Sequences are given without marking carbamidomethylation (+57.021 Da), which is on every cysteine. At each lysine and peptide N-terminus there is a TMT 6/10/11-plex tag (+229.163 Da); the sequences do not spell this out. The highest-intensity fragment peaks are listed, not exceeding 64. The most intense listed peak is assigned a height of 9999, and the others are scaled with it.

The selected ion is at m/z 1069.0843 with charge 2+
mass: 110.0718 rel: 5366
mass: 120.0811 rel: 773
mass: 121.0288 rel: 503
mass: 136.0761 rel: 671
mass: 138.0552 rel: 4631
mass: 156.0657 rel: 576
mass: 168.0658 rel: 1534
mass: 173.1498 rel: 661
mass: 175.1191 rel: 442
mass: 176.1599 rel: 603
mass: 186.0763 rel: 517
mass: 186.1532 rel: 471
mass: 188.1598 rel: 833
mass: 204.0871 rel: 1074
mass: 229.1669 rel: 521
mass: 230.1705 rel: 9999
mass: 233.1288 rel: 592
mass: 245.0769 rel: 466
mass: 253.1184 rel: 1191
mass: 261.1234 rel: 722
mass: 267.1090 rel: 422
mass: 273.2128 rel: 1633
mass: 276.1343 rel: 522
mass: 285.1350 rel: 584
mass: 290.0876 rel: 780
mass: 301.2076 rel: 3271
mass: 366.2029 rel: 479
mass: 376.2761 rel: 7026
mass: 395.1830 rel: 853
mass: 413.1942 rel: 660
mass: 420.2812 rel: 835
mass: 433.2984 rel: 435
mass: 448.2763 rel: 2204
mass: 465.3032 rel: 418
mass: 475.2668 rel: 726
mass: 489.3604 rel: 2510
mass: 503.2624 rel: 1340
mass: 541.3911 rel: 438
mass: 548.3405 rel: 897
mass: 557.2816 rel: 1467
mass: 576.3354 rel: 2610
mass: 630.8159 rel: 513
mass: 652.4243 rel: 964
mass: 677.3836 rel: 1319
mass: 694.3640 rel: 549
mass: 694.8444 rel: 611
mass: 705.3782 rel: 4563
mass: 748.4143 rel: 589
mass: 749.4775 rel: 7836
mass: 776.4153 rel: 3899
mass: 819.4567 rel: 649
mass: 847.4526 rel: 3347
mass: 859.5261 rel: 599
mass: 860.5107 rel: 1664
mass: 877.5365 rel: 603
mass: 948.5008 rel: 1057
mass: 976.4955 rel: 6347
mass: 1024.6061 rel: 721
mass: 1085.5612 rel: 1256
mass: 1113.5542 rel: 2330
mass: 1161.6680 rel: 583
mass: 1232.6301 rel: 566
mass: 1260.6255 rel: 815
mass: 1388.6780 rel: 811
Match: AFQEAAEHFQPYIK (99%)
Modifications: only the fixed ones | Chemical formula: C95[13C]8H151N21[15N]2O26 | Monoisotopic mass: 2136.1410 Da | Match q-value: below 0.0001 | Organism: Mus musculus | Measured neutral mass: 2136.154 Da | Residues the ladder does not order: none
Fragment matches: 110.0718 (imm(H)) | 120.0811 (imm(F)) | 136.0761 (imm(Y)) | 230.1705 (cleaved tag) | 233.1288 (PY-CO internal) | 261.1234 (PY internal) | 267.1090 (EH internal) | 273.2128 (a(1)) | 276.1343 (FQ internal) | 285.1350 (HF internal) | 301.2076 (b(1)) | 376.2761 (y(1)) | 413.1942 (HFQ internal) | 420.2812 (a(2)) | 448.2763 (b(2)) | 489.3604 (y(2)) | 548.3405 (a(3)) | 557.2816 (b(8)²⁺) | 576.3354 (b(3)) | 630.8159 (b(9)²⁺) | 652.4243 (y(3)) | 677.3836 (a(4)) | 694.8444 (b(10)²⁺) | 705.3782 (b(4)) | 749.4775 (y(4)) | 776.4153 (b(5)) | 819.4567 (a(6)) | 847.4526 (b(6)) | 860.5107 (y(5)-NH3) | 877.5365 (y(5)) | 948.5008 (a(7)) | 976.4955 (b(7)) | 1024.6061 (y(6)) | 1085.5612 (a(8)) | 1113.5542 (b(8)) | 1161.6680 (y(7)) | 1232.6301 (a(9)) | 1260.6255 (b(9)) | 1388.6780 (b(10))

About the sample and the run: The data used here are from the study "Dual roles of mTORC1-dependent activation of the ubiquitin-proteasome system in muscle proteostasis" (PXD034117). The sample is from Mus musculus. The sample: material: skeletal muscle. The protease used was trypsin. Spectrometer: Q Exactive HF.